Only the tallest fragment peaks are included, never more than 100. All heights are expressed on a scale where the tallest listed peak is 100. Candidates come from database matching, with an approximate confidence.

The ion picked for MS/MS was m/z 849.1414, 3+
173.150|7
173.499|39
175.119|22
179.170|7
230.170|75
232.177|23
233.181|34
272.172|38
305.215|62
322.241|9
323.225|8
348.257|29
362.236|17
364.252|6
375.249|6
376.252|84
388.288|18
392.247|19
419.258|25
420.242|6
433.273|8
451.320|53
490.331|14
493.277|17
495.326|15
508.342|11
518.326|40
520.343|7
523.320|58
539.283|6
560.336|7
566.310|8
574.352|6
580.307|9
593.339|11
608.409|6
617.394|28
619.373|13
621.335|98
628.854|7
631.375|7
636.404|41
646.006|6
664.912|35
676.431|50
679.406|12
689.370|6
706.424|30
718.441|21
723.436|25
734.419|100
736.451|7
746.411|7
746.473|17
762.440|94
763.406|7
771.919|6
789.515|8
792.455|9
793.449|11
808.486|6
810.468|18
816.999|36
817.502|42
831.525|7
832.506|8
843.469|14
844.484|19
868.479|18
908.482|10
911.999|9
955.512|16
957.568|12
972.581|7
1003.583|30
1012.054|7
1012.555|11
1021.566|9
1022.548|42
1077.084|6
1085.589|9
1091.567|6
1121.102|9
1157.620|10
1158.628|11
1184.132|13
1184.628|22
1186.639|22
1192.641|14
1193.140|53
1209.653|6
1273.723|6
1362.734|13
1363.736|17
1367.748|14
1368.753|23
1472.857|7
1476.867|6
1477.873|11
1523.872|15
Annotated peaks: 451.320 [y1], 508.342 [y2], 679.406 [y4], 793.449 [y5], 1003.583 [y7], 1273.723 [y9], 1523.872 [y11], 762.440 [y11 2+], 868.479 [y13 2+], 911.999 [y14 2+], 955.512 [y15 2+], 1012.054 [y16 2+], 1085.589 [y17 2+], 376.252 [b1], 523.320 [b2], 636.404 [b3], 723.436 [b4], 810.468 [b5], 1022.548 [b7], 580.307 [b8 2+], 771.919 [b11 2+], 490.331 [y2-H2O], 628.854 [y9-NH3 2+], 1077.084 [y17-NH3 2+], 792.455 [b5-H2O], 763.406 [b11-NH3 2+], 348.257 [a1], 495.326 [a2], 608.409 [a3], 843.469 [p-NH3 3+], 305.215 [cleaved tag], 1012.555 [y16 2+ isotope]
Best match: [+304.2071]-AFLSSPDHLNRPINGNGK[+304.2071]
Confidence: 0.99
Could also be: -
Mods: a TMTpro tag on the N-terminus and a TMTpro tag on K18
Calculated mass: 2544.4058 Da
Matched intensity: 36%
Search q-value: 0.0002
Residues whose order the peaks leave open: P6-D7, N10-R11, P12-I13, G15-N16

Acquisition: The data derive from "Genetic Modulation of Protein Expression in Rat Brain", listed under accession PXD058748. The material is from Rattus norvegicus. Experimental condition: material: whole brain. For digestion, trypsin was used. How were the spectra acquired? On Orbitrap Fusion, using HCD.